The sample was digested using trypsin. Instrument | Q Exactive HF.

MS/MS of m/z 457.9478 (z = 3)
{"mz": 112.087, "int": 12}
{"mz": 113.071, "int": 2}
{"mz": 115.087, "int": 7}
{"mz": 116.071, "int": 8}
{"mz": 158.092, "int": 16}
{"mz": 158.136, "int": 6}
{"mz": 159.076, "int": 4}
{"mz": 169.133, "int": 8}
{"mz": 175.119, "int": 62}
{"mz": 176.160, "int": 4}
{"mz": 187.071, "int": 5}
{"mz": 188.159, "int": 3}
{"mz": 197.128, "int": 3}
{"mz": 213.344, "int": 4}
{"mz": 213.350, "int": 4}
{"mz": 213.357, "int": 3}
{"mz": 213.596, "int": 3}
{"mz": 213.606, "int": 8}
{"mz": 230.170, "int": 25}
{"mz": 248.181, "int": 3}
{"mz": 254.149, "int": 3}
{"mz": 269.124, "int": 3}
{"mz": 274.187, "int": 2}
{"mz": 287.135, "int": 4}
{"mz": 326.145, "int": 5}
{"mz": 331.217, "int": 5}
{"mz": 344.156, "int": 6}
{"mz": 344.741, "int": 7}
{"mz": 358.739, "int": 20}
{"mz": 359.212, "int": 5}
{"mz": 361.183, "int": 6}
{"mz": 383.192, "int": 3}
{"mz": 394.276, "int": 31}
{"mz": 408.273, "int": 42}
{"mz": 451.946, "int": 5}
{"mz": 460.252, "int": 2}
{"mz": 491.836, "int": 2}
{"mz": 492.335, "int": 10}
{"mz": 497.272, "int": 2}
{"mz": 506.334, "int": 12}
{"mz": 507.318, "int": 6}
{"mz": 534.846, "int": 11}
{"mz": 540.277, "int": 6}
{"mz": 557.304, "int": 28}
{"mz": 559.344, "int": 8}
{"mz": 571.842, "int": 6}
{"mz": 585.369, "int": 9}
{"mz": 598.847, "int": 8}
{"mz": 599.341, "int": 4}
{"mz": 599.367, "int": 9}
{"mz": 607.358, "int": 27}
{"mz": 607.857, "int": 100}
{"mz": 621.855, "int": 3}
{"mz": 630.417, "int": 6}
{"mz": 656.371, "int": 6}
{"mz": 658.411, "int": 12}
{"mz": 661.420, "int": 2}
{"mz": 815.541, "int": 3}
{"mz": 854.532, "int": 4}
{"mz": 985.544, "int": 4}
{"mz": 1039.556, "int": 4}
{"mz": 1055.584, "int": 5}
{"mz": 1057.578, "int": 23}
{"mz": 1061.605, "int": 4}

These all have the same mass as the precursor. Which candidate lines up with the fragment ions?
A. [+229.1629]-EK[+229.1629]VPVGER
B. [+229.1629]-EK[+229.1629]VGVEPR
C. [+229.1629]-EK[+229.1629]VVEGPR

Answer: A, [+229.1629]-EK[+229.1629]VPVGER. Matched b and y ion counts: 13 for A, 9 for B and 9 for C.

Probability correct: 0.99
Matched peaks: 112.09 [immonium R-NH3], 158.09 [y1-NH3], 175.12 [y1], 230.17 [tag ion], 254.15 [int PVG], 287.14 [y2-NH3], 331.22 [a1], 344.16 [y3-NH3], 358.74 [b2(2+)], 359.21 [b1], 361.18 [y3], 383.19 [int PVGE], 408.27 [b3(2+)], 451.95 [precursor-H2O(3+)], 460.25 [y4], 506.33 [b5(2+)], 507.32 [y7(2+)], 534.85 [b6(2+)], 540.28 [y5-NH3], 557.30 [y5], 599.37 [b7(2+)], 656.37 [y6], 815.54 [b3]